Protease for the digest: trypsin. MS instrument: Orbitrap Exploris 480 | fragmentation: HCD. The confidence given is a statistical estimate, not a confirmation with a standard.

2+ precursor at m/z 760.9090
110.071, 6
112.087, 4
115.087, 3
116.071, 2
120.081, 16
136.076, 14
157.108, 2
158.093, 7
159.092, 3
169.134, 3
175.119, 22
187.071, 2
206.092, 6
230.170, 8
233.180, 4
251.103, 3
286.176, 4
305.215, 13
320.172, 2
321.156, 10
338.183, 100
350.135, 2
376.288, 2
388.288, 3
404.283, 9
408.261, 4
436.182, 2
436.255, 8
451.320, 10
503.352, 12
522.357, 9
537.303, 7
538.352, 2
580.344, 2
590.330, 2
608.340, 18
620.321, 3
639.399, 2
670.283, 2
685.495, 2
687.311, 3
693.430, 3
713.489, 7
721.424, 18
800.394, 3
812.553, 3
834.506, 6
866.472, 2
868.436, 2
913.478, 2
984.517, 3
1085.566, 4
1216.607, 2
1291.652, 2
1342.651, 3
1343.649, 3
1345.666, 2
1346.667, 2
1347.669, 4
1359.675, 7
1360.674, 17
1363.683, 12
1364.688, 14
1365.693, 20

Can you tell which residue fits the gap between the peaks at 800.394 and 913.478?
Subtraction gives 113.084, which matches the residue mass of leucine or isoleucine (L/I) (113.084).

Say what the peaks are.
175.119 [y1 +R]; 338.183 [y2 +Y]; 687.311 [y5 +FSD]; 800.394 [y6 +I]; 913.478 [y7 +I]; 984.517 [y8 +A]; 1085.566 [y9 +T]; 436.255 [b1 +[TMTpro]-M]; 537.303 [b2 +T]; 608.340 [b3 +A]; 721.424 [b4 +I]; 834.506 [b5 +I]; 157.108 [y1-H2O]; 158.093 [y1-NH3]; 320.172 [y2-H2O]; 321.156 [y2-NH3]; 436.182 [y3-NH3]; 670.283 [y5-NH3]; 590.330 [b3-H2O]; 408.261 [a1]; 580.344 [a3]; 693.430 [a4]; 286.176 [int. TAI]; 350.135 [int. FSD]; 112.087 [imm(R-NH3)]; 120.081 [imm(F)]; 136.076 [imm(Y)]; 305.215 [tag ion]

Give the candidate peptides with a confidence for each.
  [TMTpro]-MTAIIFSDYR, 99%

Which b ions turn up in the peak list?
b1, b2, b3, b4 and b5.

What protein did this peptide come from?
Golgi apparatus protein 1 (GLG1, Q92896), residues 223 to 232.